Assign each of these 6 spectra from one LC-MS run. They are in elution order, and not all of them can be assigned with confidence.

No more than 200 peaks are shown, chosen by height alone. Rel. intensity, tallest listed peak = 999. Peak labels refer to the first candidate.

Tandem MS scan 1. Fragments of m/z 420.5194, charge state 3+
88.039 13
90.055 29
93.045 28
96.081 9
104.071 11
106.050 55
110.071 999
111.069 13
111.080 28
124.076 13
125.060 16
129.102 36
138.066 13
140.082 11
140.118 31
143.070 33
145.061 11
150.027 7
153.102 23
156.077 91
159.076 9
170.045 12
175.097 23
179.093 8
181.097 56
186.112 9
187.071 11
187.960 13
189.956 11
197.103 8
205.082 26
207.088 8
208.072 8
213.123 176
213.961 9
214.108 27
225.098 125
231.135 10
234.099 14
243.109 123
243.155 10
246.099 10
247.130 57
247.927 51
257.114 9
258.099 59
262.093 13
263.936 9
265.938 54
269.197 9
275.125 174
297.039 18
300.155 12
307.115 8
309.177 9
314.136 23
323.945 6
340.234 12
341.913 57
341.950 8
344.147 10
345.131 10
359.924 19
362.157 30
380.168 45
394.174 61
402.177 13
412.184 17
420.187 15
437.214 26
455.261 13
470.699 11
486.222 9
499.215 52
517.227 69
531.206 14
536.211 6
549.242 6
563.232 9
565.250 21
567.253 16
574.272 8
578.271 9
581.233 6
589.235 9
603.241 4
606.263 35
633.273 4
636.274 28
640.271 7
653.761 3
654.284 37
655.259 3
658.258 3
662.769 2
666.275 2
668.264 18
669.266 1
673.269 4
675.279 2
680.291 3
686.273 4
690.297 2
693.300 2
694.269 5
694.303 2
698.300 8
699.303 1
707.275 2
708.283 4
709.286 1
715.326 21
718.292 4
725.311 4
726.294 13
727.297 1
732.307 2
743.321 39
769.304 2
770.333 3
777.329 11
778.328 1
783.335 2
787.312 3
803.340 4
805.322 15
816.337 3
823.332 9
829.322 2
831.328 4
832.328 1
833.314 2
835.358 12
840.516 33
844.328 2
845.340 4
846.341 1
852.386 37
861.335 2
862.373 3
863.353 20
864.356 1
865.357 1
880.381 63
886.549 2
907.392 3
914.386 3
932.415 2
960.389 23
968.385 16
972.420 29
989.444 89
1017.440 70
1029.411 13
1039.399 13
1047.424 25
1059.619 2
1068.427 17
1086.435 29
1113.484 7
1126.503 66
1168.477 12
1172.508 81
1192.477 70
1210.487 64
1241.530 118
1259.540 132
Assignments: 156.077 is y1 +H, 243.109 is y2 +S, 380.168 is y3 +H, 275.125 is b2 +HH, 138.066 is b2^2, 412.184 is b3 +H, 549.242 is b4 +H, 880.381 is b7 +HHG, 1017.440 is b8 +H, 225.098 is y2-H2O, 362.157 is y3-H2O, 693.300 is y6-H2O, 257.114 is b2-H2O, 394.174 is b3-H2O, 862.373 is b7-H2O, 247.130 is a2, 852.386 is a7, 989.444 is a8, 1259.540 is precursor, 110.071 is imm. H, 694.303 is y6-H2O iso1
Putative peptide: HHHHHHGHSH 85%
Neutral mass: 1258.536 Da

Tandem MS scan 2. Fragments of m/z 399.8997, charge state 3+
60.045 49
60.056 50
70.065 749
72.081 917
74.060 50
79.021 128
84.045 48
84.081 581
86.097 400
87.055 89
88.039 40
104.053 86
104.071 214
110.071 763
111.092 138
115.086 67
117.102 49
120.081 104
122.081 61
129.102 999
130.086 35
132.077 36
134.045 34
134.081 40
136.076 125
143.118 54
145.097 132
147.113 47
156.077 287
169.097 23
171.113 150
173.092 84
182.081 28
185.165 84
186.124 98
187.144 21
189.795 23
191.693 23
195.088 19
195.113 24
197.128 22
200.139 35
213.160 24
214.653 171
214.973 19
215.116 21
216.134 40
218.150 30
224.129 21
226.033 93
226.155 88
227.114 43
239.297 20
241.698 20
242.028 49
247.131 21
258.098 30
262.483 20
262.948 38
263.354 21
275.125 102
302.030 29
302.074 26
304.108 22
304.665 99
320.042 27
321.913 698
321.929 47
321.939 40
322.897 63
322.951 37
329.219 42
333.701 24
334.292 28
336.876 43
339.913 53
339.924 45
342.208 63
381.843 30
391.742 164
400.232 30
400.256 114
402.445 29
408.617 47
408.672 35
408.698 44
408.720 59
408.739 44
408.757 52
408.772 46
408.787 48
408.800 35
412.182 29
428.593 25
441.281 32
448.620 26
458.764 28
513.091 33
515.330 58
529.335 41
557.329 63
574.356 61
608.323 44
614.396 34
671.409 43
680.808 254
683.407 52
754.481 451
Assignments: -
Putative peptide: none found
Neutral mass: 1196.677 Da

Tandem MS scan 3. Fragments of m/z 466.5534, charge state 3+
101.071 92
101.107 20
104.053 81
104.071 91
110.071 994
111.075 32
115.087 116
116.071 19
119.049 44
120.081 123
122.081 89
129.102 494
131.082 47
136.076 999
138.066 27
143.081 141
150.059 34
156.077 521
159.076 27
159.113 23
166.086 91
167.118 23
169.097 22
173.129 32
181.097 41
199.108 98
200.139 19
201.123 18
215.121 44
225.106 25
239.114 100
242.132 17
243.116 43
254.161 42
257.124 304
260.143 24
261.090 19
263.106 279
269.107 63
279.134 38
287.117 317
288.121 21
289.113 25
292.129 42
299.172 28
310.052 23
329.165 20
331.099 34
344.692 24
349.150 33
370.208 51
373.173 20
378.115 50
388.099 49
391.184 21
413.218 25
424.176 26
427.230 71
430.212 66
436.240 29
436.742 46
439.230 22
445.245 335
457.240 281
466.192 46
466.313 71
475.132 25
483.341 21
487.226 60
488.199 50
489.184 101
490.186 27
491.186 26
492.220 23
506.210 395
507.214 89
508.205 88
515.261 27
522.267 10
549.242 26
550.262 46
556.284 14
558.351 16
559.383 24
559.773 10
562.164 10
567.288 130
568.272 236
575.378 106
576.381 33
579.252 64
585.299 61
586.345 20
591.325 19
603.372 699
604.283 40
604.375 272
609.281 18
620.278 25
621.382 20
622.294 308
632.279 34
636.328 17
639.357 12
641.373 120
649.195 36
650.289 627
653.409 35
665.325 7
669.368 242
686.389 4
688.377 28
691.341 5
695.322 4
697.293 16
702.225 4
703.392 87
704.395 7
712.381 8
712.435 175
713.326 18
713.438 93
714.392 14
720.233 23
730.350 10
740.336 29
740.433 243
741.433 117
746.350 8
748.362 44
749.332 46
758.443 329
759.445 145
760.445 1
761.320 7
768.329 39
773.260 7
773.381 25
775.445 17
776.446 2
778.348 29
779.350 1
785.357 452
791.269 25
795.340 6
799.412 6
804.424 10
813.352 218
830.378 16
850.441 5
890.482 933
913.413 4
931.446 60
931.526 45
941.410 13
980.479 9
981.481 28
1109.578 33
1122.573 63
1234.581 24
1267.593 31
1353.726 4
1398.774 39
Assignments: 156.077 is y1 +H, 257.124 is y2 +T, 370.208 is y3 +I, 457.240 is y4 +S, 585.299 is y5 +Q, 748.362 is y6 +Y, 1234.581 is y11, 492.220 is b4, 579.252 is b5 +S, 650.289 is b6 +A, 813.352 is b7 +Y, 941.410 is b8 +Q, 138.066 is y1-H2O, 239.114 is y2-H2O, 439.230 is y4-H2O, 567.288 is y5-H2O, 568.272 is y5-NH3, 730.350 is y6-H2O, 609.281 is y11-NH3^2, 632.279 is b6-H2O, 795.340 is b7-H2O, 506.210 is b9-NH3^2, 622.294 is a6, 785.357 is a7, 913.413 is a8, 101.071 is imm. Q, 110.071 is imm. H, 136.076 is imm. Y, 111.075 is imm. H iso1
Putative peptide: YGRDSAYQSITH 99%
Neutral mass: 1396.638 Da

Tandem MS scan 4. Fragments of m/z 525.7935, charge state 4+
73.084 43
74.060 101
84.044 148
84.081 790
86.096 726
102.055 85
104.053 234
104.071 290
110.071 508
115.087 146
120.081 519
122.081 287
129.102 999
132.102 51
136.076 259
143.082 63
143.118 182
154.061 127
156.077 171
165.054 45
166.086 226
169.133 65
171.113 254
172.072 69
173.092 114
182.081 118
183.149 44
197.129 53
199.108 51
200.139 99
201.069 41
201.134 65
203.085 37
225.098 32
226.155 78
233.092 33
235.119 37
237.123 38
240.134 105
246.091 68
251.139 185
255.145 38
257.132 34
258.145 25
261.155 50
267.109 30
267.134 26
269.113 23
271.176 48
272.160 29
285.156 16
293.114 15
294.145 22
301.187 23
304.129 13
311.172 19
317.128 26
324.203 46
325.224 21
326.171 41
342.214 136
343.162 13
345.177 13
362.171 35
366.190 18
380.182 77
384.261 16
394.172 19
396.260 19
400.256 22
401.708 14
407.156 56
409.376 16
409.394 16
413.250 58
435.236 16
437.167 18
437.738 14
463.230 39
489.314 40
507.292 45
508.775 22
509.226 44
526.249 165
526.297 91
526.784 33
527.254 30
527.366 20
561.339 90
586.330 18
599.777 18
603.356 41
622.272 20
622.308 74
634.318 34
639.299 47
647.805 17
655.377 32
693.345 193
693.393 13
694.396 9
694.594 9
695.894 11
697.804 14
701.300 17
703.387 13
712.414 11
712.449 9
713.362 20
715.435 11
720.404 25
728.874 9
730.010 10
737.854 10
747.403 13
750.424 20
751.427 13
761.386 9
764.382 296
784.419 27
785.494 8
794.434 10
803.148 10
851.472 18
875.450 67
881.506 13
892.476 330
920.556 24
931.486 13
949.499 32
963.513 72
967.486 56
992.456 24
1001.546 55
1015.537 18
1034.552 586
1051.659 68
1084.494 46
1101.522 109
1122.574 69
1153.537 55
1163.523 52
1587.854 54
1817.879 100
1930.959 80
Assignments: -
Putative peptide: none found
Neutral mass: 2099.145 Da

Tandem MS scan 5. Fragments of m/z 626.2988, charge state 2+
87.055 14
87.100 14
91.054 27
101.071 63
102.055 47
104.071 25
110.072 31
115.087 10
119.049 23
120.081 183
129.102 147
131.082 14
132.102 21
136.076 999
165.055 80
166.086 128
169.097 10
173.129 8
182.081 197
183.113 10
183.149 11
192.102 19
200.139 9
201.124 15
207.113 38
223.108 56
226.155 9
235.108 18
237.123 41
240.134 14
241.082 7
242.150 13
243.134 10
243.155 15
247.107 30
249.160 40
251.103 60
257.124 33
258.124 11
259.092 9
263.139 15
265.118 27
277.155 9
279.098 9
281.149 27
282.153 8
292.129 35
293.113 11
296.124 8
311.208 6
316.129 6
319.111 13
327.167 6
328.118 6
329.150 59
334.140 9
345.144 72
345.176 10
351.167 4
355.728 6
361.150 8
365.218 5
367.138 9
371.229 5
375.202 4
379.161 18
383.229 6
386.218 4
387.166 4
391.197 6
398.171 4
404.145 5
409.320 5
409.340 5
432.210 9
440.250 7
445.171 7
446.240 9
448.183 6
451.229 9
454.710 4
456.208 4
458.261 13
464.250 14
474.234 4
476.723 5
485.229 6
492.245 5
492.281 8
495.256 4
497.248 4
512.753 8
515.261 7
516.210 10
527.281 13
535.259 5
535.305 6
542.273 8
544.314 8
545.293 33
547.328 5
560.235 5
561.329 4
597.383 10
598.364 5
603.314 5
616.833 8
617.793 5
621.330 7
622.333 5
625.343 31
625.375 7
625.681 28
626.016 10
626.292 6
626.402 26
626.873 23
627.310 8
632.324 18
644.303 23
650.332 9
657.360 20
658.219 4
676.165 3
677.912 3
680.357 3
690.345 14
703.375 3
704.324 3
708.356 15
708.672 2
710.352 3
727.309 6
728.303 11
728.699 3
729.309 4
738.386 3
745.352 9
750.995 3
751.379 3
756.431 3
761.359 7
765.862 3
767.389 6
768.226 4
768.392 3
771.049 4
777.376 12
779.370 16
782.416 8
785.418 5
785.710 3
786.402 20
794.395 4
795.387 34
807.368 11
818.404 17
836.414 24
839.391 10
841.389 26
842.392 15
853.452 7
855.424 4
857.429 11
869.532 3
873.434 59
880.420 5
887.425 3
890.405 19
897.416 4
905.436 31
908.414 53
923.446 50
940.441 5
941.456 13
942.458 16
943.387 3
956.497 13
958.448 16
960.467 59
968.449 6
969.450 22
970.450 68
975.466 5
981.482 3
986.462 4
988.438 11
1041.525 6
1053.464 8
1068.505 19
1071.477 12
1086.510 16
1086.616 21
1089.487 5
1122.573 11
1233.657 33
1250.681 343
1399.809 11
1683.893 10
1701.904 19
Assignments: 166.086 is y1 +F, 329.150 is y2 +Y, 657.360 is y5 +KLS, 786.402 is y6 +E, 873.434 is y7 +S, 960.467 is y8 +S, 292.129 is b3 +GAY, 379.161 is b4 +S, 836.414 is b8, 923.446 is b9 +S, 1086.510 is b10 +Y, 398.171 is y3-H2O, 855.424 is y7-H2O, 942.458 is y8-H2O, 361.150 is b4-H2O, 448.183 is b5-H2O, 818.404 is b8-H2O, 905.436 is b9-H2O, 1068.505 is b10-H2O, 101.071 is a2, 351.167 is a4, 173.129 is int. LS-CO, 183.113 is int. LS-H2O, 201.124 is int. LS, 207.113 is int. AY-CO, 223.108 is int. YS-CO, 235.108 is int. AY, 251.103 is int. YS, 327.167 is int. SEK-H2O, 345.176 is int. SEK, 371.229 is int. EKL, 432.210 is int. SSEK, 458.261 is int. SEKL, 492.281 is int. KLSY, 102.055 is imm. E, 120.081 is imm. F, 136.076 is imm. Y
Putative peptide: GAYSSEKLSYF 99%
Neutral mass: 1250.583 Da

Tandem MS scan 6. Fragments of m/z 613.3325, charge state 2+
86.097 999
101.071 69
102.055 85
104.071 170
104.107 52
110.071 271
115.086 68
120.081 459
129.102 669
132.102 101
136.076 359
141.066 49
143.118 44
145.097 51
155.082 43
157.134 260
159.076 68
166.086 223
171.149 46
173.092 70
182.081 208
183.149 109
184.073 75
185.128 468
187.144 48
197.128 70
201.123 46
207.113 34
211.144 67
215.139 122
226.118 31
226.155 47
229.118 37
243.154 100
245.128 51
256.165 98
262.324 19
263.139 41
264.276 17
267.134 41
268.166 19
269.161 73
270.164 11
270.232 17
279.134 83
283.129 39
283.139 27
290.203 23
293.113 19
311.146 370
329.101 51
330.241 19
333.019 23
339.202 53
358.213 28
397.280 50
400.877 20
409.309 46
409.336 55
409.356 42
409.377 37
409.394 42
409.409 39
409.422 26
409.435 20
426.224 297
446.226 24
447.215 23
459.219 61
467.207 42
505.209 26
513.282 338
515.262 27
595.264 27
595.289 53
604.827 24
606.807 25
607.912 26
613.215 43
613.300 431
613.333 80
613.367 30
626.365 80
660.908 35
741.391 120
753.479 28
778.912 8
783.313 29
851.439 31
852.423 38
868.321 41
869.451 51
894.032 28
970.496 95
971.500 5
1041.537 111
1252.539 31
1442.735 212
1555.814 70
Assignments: 269.161 is y2 +IH, 513.282 is y4 +PF, 626.365 is y5 +L, 741.391 is y6 +D, 869.451 is y7 +Q, 970.496 is y8 +T, 1041.537 is y9 +A, 185.128 is b2 +LA, 256.165 is b3 +A, 851.439 is y7-H2O, 852.423 is y7-NH3, 426.224 is y7-H2O^2, 339.202 is b4-H2O, 157.134 is a2, 613.333 is precursor^2, 145.097 is int. AT-CO, 155.082 is int. AT-H2O, 173.092 is int. AT, 183.149 is int. LP-CO, 201.123 is int. DL-CO, 211.144 is int. LP, 229.118 is int. DL, 245.128 is int. PF, 358.213 is int. LPF, 86.097 is imm. L/I, 101.071 is imm. Q, 110.071 is imm. H, 120.081 is imm. F, 270.164 is y2 iso1, 971.500 is y8 iso1
Putative peptide: LAATQDLPFIH 99%
Neutral mass: 1224.650 Da

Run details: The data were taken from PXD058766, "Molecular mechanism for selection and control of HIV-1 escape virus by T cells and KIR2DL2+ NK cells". Organisms in this study: Homo sapiens and Human immunodeficiency virus 1. Experimental condition: strain: CD4.221-C*12:02; material: B lymphoblastoid cells; treatment: HIV-1 NL4-3 PolV472A infection; genotype: virus Pol V472A mutant; time: 3 days post infection; extract: HLA class I peptides (W6/32 immunoprecipitation); fraction: odd fraction pool. Digestion: none; peptides measured without protease treatment. The instrument in this experiment was Q Exactive HF.